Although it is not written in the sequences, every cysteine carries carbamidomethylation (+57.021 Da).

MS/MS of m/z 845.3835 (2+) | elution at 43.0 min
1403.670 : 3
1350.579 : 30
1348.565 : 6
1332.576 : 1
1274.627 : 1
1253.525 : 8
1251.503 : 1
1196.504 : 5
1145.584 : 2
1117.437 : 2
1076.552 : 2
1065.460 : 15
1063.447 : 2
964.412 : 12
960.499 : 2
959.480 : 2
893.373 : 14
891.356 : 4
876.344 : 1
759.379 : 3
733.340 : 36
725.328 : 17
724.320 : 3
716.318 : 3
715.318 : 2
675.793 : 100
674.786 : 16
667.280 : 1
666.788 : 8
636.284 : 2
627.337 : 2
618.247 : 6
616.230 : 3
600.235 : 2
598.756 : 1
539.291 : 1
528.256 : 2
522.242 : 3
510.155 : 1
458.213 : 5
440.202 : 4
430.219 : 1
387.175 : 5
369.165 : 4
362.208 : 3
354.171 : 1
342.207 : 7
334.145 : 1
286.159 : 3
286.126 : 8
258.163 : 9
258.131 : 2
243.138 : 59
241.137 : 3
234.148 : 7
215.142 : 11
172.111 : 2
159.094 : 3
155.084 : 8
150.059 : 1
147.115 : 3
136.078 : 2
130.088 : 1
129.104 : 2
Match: LEVPGM[+15.9949]T[-18.0106]ACPNCGASK 0.25
Neutral mass: 1688.752 Da
Labelled peaks:
- y(1)-18, 129.104
- y(1)-17, 130.088
- y(1), 147.115
- a(2), 215.142
- y(2), 234.148
- b(2), 243.138
- b(3), 342.207
- y(4), 362.208
- y(5), 522.242
- internal-PGM[+15.9949]T[-18.0106]AC, 616.230
- y(6), 636.284
- y(13)(2+), 674.786
- y(7)-17, 716.318
- y(14)(2+), 724.320
- y(7), 733.340
- y(8)-17, 876.344
- y(8), 893.373
- y(9), 964.412
- y(12), 1251.503
- y(13), 1348.565

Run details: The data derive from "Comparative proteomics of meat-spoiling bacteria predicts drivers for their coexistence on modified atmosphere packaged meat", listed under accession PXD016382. Enzymatic digestion was performed using trypsin. Fragment spectra were generated by HCD and measured on Q Exactive HF-X.